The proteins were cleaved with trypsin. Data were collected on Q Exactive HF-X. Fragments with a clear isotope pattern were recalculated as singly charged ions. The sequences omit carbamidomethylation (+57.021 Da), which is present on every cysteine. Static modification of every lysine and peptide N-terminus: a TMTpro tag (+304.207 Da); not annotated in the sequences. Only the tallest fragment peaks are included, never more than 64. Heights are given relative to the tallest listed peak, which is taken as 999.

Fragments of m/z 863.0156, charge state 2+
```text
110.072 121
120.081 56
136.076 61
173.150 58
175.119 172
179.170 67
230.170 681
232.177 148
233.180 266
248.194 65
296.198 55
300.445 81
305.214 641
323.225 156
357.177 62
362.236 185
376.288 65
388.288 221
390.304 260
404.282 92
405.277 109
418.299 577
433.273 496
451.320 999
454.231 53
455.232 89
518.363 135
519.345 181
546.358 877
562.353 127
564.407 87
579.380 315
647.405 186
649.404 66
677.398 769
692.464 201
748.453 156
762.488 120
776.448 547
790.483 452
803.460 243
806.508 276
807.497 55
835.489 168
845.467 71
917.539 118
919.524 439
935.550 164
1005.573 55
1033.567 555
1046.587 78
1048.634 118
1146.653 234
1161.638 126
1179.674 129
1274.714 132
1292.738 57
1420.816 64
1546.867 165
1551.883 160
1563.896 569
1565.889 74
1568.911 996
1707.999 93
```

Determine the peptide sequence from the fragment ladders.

Neutral precursor mass: 1724.017 Da, from m/z 863.0156 at charge 2+.

y series, C-terminal end first, starting from the mass of water plus a proton (19.018):
y1 451.320: +432.302 = K(+304.21)
y2 579.380: +128.060 = Q
y3 692.464: +113.084 = L/I
y4 806.508: +114.044 = N
y5 935.550: +129.042 = E
y6 1048.634: +113.084 = L/I
y7 1179.674: +131.040 = M
From the end of the y ladder to the whole peptide (MH+): 545.35 = a gap that could be L/I + Q, after taking off the terminal +304.21

b series, read from the N-terminus, beginning at a proton (1.007):
b1 362.236: +361.229 = G with the terminal +304.21
b2 433.273: +71.037 = A
b3 546.358: +113.085 = L/I
b4 677.398: +131.040 = M
b5 790.483: +113.085 = L/I
b6 919.524: +129.041 = E
b7 1033.567: +114.043 = N
b8 1146.653: +113.086 = L/I
b9 1274.714: +128.061 = Q
From the last b ion to the whole peptide (MH+, less water): 432.30 = K(+304.21)

For the matched peptide, GALMLENLQK, the calculated mass is 1724.015 Da. These steps cannot tell L from I.

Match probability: 99%
Labelled peaks: y1 = 451.320; y2 = 579.380; y3 = 692.464; y4 = 806.508; y5 = 935.550; y6 = 1048.634; y7 = 1179.674; b1 = 362.236; b2 = 433.273; b3 = 546.358; b4 = 677.398; b5 = 790.483; b6 = 919.524; b7 = 1033.567; b8 = 1146.653; b9 = 1274.714; y2-17 = 562.353; y5-18 = 917.539; a2 = 405.277; a3 = 518.363; a4 = 649.404; a5 = 762.488; a7 = 1005.573; internal-LEN = 357.177; intact tag = 305.214